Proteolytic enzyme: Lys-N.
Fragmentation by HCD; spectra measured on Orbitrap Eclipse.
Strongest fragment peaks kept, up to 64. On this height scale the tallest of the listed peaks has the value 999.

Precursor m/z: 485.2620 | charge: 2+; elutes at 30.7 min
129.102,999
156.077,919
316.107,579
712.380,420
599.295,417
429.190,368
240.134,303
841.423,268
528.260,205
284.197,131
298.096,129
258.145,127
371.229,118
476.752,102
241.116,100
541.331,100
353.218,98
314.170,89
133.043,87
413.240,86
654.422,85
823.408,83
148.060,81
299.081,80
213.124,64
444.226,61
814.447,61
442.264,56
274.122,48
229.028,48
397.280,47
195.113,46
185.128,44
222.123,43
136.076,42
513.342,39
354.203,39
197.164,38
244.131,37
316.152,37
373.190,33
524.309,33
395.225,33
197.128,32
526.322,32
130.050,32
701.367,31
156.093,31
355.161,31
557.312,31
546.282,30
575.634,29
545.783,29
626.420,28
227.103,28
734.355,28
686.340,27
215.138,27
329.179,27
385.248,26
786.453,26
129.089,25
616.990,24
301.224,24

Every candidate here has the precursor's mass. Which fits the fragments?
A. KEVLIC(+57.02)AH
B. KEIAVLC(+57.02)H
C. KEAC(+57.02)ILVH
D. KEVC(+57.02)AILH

B; KEIAVLC(+57.02)H.

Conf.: 99%
Fragment matches:
- 133.043: imm. C(cam)
- 156.077: y1
- 185.128: int. IA
- 213.124: b4-NH3^2+
- 240.134: b2-H2O
- 241.116: b2-NH3
- 258.145: b2
- 274.122: int. LC(+57.02)
- 284.197: int. IAV
- 298.096: y2-H2O
- 314.170: int. EIA
- 316.107: y2
- 353.218: b3-H2O
- 354.203: b3-NH3
- 371.229: b3
- 373.190: int. VLC(+57.02)
- 397.280: int. IAVL
- 413.240: int. EIAV
- 429.190: y3
- 442.264: b4
- 444.226: int. AVLC(+57.02)
- 476.752: prec-NH3^2+
- 513.342: a5
- 524.309: b5-NH3
- 528.260: y4
- 541.331: b5
- 599.295: y5
- 626.420: a6
- 654.422: b6
- 712.380: y6
- 786.453: a7
- 814.447: b7
- 823.408: y7-H2O
- 841.423: y7